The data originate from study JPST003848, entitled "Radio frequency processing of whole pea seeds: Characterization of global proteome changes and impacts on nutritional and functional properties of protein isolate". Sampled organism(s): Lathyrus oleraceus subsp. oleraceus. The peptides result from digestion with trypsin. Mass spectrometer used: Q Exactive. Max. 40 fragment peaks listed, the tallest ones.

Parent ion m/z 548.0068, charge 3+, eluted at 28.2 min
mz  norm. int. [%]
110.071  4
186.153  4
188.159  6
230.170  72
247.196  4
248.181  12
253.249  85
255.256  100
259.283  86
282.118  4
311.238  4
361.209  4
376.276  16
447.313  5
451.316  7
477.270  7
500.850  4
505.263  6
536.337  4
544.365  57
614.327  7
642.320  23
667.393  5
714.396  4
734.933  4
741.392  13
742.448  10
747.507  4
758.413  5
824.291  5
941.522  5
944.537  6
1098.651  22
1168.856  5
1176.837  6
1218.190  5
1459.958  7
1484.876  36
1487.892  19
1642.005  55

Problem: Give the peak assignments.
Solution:
376.276	y1 +K(tmt)
447.313	y2 +A
544.365	y3 +P
451.316	y4 2+ +K(tmt)
500.850	y5 2+ +V
361.209	b1 +(tmt)-M
505.263	b3 +GS
642.320	b4 +H
741.392	b5 +V
1098.651	b6 +K(tmt)
477.270	a3
614.327	a4
1642.005	p
282.118	int GSH
110.071	imm. H
230.170	cleaved tag

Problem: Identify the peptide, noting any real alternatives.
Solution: (tmt)-MGSHVK(tmt)PAK(tmt) - confident

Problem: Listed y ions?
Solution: y1, y2, y3, y4 and y5.

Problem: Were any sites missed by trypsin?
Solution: None.

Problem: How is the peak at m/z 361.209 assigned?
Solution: What appears at m/z 361.209 is b1, namely the first residue (M), charge 1+.